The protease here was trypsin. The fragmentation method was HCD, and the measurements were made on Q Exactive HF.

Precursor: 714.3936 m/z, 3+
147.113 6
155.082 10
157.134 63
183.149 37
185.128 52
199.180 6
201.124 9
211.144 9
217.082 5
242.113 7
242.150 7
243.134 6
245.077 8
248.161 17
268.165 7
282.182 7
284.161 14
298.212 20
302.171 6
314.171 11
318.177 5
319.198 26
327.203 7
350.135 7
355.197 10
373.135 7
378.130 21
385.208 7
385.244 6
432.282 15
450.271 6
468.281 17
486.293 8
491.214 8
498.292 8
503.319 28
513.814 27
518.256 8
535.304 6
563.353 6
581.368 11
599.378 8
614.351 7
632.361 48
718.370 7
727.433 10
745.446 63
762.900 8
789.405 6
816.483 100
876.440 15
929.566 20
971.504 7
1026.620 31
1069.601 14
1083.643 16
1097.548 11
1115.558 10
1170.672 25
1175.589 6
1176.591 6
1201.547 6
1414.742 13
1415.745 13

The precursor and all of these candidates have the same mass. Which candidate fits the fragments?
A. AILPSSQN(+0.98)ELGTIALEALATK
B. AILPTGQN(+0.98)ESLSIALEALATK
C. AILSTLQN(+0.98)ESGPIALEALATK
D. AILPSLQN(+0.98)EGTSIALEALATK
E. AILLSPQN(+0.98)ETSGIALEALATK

Answer: C
Matching b and y ions: 11 for A, 11 for B, 22 for C, 11 for D and 11 for E.

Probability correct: 0.95
What each peak is: 147.113 = y1 +K, 248.161 = y2 +T, 319.198 = y3 +A, 432.282 = y4 +L, 503.319 = y5 +A, 632.361 = y6 +E, 745.446 = y7 +L, 816.483 = y8 +A, 929.566 = y9 +I, 1026.620 = y10 +P, 513.814 = y10^2, 1083.643 = y11 +G, 1170.672 = y12 +S, 1414.742 = y14 +N(+0.98)E, 185.128 = b2 +AI, 298.212 = b3 +L, 385.244 = b4 +S, 486.293 = b5 +T, 599.378 = b6 +L, 727.433 = b7 +Q, 971.504 = b9 +N(+0.98)E, 1115.558 = b11 +SG, 302.171 = y3-NH3, 614.351 = y6-H2O, 762.900 = y15-H2O^2, 468.281 = b5-H2O, 581.368 = b6-H2O, 1097.548 = b11-H2O, 157.134 = a2, 155.082 = int(GP), 183.149 = int(PI-CO), 201.124 = int(LS), 211.144 = int(PI), 217.082 = int(ES), 242.113 = int(SGP), 242.150 = int(LQ), 243.134 = int(LE), 245.077 = int(N(+0.98)E), 268.165 = int(GPI), 282.182 = int(PIA), 314.171 = int(ALE), 355.197 = int(SGPI), 373.135 = int(QN(+0.98)E), 385.208 = int(ALEA), 1415.745 = y14 13C